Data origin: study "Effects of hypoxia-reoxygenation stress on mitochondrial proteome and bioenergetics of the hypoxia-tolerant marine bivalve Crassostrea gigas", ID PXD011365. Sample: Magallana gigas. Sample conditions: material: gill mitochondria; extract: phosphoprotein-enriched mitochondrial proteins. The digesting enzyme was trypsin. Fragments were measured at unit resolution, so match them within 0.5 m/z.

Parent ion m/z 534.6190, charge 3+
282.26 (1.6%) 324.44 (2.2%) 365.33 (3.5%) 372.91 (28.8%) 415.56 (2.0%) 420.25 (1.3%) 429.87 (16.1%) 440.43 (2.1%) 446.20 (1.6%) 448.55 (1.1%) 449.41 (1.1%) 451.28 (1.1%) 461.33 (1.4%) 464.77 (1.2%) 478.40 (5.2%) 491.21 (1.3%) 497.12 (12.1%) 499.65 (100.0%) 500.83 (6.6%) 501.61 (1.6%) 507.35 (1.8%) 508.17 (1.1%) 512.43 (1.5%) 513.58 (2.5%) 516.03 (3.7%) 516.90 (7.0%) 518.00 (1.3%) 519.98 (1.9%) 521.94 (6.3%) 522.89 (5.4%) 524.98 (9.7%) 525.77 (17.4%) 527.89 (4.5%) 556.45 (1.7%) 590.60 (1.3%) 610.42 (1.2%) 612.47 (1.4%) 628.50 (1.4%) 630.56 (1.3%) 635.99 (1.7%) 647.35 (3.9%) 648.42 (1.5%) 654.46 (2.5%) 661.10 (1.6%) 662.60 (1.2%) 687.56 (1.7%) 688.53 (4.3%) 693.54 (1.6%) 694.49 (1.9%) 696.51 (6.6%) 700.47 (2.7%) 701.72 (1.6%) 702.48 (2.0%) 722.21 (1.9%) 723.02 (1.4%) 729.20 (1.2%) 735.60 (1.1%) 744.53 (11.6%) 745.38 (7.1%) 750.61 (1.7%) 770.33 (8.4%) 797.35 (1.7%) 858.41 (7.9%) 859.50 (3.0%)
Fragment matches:
647.35  y5
744.53  y6 +P
372.91  y6^2
696.51  y12^2
497.12  y13^3 +P
365.33  b7^2
858.41  b8 +E
429.87  b8^2
648.42  y5 isotope
745.38  y6 isotope
859.50  b8 isotope
Suggested sequence: LPAPHNVEPPVFER (high, 99%)
Formula: C74H112N20O20
Calculated mass: 1600.8362 Da
Error: -0.6 ppm
Explained intensity: 29%
From protein: non-specific serine/threonine protein kinase (CGI_10026549, K1RBU9)
Residues: 126-139